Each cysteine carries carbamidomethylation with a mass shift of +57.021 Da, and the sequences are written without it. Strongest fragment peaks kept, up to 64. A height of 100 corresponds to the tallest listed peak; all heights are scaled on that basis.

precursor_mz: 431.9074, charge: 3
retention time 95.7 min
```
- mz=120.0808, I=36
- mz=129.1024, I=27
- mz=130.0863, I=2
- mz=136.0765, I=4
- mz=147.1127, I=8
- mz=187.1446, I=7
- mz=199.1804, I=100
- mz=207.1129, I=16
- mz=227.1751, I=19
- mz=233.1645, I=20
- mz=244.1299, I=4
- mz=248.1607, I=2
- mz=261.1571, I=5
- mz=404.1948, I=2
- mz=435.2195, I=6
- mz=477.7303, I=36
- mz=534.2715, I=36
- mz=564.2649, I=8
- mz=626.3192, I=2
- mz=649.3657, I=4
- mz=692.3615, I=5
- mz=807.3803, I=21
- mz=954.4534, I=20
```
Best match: LIIFDKESSNK
Probability: 99%
Modifications: none; Formula: C58H96N14O19; Error: +2.1 ppm; Share of listed intensity explained: 86%; Protein: DNA-directed RNA polymerase subunit beta (rpoB, Q88QP2); Position in protein: 106-116; Organism: Pseudomonas putida; Neutral mass: 1292.700 Da
Peaks accounted for:
m/z 120.0808: immonium F
m/z 129.1024: y1-H2O
m/z 130.0863: y1-NH3
m/z 147.1127: y1
m/z 199.1804: a2
m/z 227.1751: b2
m/z 244.1299: y2-NH3
m/z 261.1571: y2
m/z 404.1948: y7(2+)
m/z 435.2195: y4
m/z 477.7303: y8(2+)
m/z 534.2715: y9(2+)
m/z 564.2649: y5
m/z 692.3615: y6
m/z 807.3803: y7
m/z 954.4534: y8

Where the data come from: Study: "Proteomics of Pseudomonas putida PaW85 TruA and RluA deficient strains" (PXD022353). Material from Pseudomonas putida KT2440 was analysed. The sample: strain: PaW85 (KT2440 isogenic); material: whole cells; genotype: truA deletion; medium: M9 glucose + casamino acids; time: mid-log phase. Digestion of the proteins employed trypsin. The instrument used was LTQ Orbitrap XL.